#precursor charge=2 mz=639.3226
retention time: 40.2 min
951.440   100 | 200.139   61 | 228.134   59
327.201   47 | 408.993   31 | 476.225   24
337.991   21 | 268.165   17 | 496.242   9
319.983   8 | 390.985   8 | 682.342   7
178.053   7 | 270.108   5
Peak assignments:
y4	496.242
y6	682.342
y9	951.440
y9^2	476.225
b2	228.134
b3	327.201
a2	200.139
internal PGD	270.108
Peptide call: NLVPGDSVYGEK
Estimated confidence: very likely, 85%
Runners-up: -
Formula: C56H88N14O20
Theoretical neutral mass: 1276.6299 Da
Precursor error: +0.6 ppm
Bonds covered: 4 of 11
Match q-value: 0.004
Order not fixed by the main ion series: N1-L2, P4-D6, S7-V8, Y9-K12

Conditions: The proteins packaged in purified particles of medusavirus, a large DNA virus from hot spring water that infects Acanthamoeba, were identified. A single shotgun proteomics run of the purified virions was acquired. Sample details: organism: Medusavirus; material: purified virus particles; extract: whole virion proteins, tryptic digest; genome: AP018495. Enzymatic digestion was performed using trypsin. Instrument of acquisition: Q Exactive Plus.